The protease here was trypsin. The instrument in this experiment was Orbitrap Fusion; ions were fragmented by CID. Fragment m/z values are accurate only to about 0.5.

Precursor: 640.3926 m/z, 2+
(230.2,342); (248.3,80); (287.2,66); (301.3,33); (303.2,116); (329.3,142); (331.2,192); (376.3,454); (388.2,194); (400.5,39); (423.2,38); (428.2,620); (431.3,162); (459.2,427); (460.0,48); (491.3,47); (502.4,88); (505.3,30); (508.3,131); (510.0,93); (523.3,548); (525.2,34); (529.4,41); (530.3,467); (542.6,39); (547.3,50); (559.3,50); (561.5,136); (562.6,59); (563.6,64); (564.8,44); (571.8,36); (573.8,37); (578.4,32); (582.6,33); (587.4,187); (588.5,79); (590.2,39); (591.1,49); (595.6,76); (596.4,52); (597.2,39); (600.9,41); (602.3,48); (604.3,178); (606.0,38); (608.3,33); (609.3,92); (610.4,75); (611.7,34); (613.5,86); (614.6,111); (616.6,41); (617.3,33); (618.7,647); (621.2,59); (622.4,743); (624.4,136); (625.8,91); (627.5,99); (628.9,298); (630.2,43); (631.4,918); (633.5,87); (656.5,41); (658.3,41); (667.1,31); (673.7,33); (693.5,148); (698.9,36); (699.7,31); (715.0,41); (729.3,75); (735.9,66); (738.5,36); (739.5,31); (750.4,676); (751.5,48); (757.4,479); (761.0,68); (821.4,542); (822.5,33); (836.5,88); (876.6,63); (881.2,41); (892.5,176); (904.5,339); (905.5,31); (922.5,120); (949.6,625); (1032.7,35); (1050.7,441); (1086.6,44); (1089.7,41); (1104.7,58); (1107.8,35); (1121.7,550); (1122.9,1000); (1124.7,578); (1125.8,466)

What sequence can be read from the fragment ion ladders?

Neutral mass 1278.771 Da (precursor m/z 640.3926, 2+).

Start at 19.018 (water plus a proton) and follow the y series from the C-terminus:
y1 376.3: +357.3 = K(+229.16)
y2 523.3: +147.0 = F
y ion 693.5: +170.2 = tentatively A + V, or G + L/I, order unknown
y ion 750.4: +56.9 = G
y ion 821.4: +71.0 = A
y ion 892.5: +71.1 = A
y ion 949.6: +57.1 = G
From the last y ion to the intact peptide (MH+): 330.2 = T with the terminal +229.16

The b ions, taken from the N-terminus, build up from a proton (1.007):
b1 331.2: +330.2 = T with the terminal +229.16
b2 388.2: +57.0 = G
b3 459.2: +71.0 = A
b4 530.3: +71.1 = A
b5 587.4: +57.1 = G
b ion 757.4: +170.0 = tentatively A + V, or G + L/I, order unknown
b ion 904.5: +147.1 = F
From the end of the b ladder to the whole peptide (MH+, less water): 357.3 = K(+229.16)

That gives [TMT6plex]-TGAAG[170.0 Da]FK[TMT6plex]; these steps do not settle the rest.

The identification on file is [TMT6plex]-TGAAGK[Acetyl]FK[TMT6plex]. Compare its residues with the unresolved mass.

- K[Acetyl]: calculated 170.106, observed 170.0
Its calculated mass is 1278.770 Da, and the precursor gives 1278.771.

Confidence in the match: secure, 99%
Assignments: 376.3 is y1+; 523.3 is y2+; 693.5 is y3+; 750.4 is y4+; 821.4 is y5+; 892.5 is y6+; 949.6 is y7+; 331.2 is b1+; 388.2 is b2+; 459.2 is b3+; 530.3 is b4+; 587.4 is b5+; 757.4 is b6+; 904.5 is b7+; 505.3 is y2-H2O+; 303.2 is a1+; 431.3 is a3+; 559.3 is a5+; 631.4 is prec-H2O++; 460.0 is b3+ iso1; 588.5 is b5+ iso1; 751.5 is y4+ iso1; 822.5 is y5+ iso1; 905.5 is b7+ iso1